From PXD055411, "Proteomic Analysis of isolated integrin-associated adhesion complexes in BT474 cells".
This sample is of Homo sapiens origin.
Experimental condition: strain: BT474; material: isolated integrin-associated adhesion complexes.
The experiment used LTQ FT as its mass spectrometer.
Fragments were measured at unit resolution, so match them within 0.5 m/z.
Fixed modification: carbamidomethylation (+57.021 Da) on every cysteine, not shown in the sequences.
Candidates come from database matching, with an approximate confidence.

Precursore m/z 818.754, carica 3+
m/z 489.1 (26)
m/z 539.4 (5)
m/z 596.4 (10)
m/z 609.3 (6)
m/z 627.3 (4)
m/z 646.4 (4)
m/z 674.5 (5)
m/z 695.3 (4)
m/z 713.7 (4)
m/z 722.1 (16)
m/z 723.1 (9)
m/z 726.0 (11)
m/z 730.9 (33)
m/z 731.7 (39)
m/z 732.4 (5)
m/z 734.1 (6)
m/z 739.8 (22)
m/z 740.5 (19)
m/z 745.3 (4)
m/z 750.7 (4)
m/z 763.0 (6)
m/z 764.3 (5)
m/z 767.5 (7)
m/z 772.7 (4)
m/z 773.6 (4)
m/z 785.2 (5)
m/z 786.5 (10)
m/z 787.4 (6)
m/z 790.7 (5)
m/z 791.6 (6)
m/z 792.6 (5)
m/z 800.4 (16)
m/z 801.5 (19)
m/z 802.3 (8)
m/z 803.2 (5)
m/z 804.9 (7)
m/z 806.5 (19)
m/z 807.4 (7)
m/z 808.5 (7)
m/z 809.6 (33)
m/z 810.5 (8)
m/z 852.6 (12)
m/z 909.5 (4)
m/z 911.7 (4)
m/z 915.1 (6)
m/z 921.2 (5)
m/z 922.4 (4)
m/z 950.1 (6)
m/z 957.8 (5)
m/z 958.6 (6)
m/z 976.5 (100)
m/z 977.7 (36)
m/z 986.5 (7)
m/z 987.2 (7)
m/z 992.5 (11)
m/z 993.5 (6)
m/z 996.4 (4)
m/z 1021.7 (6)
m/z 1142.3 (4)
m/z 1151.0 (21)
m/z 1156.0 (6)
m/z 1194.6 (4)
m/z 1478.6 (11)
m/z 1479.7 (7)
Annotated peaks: no assignments
Candidates, best first: unidentified